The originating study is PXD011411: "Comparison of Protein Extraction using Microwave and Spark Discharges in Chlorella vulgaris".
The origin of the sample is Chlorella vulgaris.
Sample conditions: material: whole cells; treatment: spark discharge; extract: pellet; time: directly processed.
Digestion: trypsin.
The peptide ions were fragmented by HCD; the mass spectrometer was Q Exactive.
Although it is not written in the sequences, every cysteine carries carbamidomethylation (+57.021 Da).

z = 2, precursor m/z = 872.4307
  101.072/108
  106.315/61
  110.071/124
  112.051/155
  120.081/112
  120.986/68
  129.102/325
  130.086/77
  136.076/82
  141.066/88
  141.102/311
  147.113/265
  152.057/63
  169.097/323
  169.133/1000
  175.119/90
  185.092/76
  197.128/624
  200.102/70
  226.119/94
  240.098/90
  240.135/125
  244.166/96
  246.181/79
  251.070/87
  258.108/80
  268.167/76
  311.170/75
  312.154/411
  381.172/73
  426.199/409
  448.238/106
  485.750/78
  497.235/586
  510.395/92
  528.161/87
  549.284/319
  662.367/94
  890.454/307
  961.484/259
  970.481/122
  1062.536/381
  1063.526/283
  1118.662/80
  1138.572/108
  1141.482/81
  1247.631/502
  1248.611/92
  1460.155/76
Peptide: [Delta:H(2)C(2)]-AVDNAGQTANNITSDVK, 0.90
Cleavages seen: 12 of 16
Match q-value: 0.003
Observed mass: 1742.847 Da
Fragment assignments:
  101.072/108 <immonium Q>
  106.315/61 <none>
  110.071/124 <none>
  112.051/155 <none>
  120.081/112 <none>
  120.986/68 <none>
  129.102/325 <y1-H2O>
  130.086/77 <y1-NH3>
  136.076/82 <none>
  141.066/88 <none>
  141.102/311 <none>
  147.113/265 <y1>
  152.057/63 <none>
  169.097/323 <none>
  169.133/1000 <a2>
  175.119/90 <none>
  185.092/76 <none>
  197.128/624 <b2>
  200.102/70 <none>
  226.119/94 <none>
  240.098/90 <none>
  240.135/125 <none>
  244.166/96 <none>
  246.181/79 <y2>
  251.070/87 <none>
  258.108/80 <none>
  268.167/76 <none>
  311.170/75 <none>
  312.154/411 <b3>
  381.172/73 <none>
  426.199/409 <b4>
  448.238/106 <y4>
  485.750/78 <none>
  497.235/586 <b5>
  510.395/92 <none>
  528.161/87 <none>
  549.284/319 <y5>
  662.367/94 <y6>
  890.454/307 <y8>
  961.484/259 <y9>
  970.481/122 <none>
  1062.536/381 <y10>
  1063.526/283 <none>
  1118.662/80 <none>
  1138.572/108 <none>
  1141.482/81 <none>
  1247.631/502 <y12>
  1248.611/92 <none>
  1460.155/76 <none>